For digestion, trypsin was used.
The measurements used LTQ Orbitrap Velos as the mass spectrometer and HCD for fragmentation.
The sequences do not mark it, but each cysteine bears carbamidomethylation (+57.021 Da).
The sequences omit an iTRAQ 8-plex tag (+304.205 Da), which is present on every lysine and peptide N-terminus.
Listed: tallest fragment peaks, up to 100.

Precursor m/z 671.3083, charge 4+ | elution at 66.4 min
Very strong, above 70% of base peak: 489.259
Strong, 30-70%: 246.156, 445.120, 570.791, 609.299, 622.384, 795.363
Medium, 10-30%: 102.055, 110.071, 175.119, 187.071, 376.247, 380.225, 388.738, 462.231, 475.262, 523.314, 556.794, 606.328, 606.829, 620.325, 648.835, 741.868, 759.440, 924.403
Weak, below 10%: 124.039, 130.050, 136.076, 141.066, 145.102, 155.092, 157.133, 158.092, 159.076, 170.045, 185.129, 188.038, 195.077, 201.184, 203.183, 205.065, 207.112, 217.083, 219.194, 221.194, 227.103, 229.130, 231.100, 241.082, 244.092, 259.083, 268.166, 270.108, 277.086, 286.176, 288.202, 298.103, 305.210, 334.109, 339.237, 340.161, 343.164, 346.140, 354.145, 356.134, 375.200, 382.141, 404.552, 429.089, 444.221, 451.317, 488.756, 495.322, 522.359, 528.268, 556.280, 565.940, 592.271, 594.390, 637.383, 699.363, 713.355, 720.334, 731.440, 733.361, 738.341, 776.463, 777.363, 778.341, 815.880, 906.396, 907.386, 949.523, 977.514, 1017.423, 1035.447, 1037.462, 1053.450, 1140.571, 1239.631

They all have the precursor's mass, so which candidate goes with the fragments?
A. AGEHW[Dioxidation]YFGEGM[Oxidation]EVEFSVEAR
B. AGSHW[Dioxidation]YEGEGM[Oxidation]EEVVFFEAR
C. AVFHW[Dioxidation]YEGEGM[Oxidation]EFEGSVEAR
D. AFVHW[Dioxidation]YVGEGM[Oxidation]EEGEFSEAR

Option D, AFVHW[Dioxidation]YVGEGM[Oxidation]EEGEFSEAR. Totals of matched b and y ions: 5 for A, 4 for B, 11 for C and 24 for D.

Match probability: 90%
Fragment ions: 102.055: E immonium; 110.071: H immonium; 136.076: Y immonium; 158.092: y1-NH3; 159.076: int GE-CO; 175.119: y1; 187.071: int GE; 205.065: int GM[Oxidation]; 217.083: int SE; 229.130: y2-NH3; 244.092: int GEG; 246.156: y2; 277.086: int M[Oxidation]E; 305.210: whole tag; 334.109: int EGM[Oxidation]; 343.164: int VGEG; 354.145: int W[Dioxidation]Y-CO; 356.134: int HW[Dioxidation]; 375.200: y3; 376.247: b1; 380.225: b4 2+; 382.141: int W[Dioxidation]Y; 444.221: y4-H2O; 462.231: y4; 489.259: b5 2+; 495.322: a2; 523.314: b2; 570.791: b6 2+; 592.271: y5-NH3; 594.390: a3; 609.299: y5; 620.325: b7 2+; 622.384: b3; 648.835: b8 2+; 713.355: b9 2+; 720.334: y6-H2O; 731.440: a4; 738.341: y6; 741.868: b10 2+; 759.440: b4; 777.363: y7-H2O; 778.341: y7-NH3; 795.363: y7; 906.396: y8-H2O; 907.386: y8-NH3; 924.403: y8; 949.523: a5; 977.514: b5; 1035.447: y9-H2O; 1037.462: b15 2+; 1053.450: y9; 1140.571: b6; 1239.631: b7